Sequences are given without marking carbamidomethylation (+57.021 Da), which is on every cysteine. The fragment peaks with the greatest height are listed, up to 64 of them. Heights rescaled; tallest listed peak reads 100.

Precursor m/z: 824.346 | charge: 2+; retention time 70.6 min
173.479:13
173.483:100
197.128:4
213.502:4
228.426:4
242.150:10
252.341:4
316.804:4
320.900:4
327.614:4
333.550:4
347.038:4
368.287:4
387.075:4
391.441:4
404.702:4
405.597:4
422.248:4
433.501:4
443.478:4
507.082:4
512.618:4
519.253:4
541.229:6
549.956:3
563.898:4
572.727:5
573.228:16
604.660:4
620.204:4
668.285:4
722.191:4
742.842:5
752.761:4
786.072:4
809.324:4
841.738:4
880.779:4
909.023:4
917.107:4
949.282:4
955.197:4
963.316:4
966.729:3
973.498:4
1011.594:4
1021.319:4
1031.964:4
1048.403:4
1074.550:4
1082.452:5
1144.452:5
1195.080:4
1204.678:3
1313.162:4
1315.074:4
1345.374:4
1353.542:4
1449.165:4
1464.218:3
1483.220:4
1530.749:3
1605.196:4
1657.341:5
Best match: GALFDPGPCM(ox)YM(ox)EK
How sure: toss-up, 60%
Next best: none close
Interpreted peaks: b3 (242.150) | y9(2+) (572.727) | y9 (1144.452)

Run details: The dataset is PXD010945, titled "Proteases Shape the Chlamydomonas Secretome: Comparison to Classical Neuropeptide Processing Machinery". The biological material was derived from Chlamydomonas reinhardtii. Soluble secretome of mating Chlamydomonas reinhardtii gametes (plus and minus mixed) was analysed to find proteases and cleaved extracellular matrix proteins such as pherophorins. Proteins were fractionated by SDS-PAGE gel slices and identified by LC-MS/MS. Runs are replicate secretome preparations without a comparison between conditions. Conditions of this sample: material: soluble secretome of mating gametes; extract: SDS-PAGE gel slice, tryptic digest. The sample was digested using trypsin. Fragmentation: HCD; instrument: Orbitrap Fusion.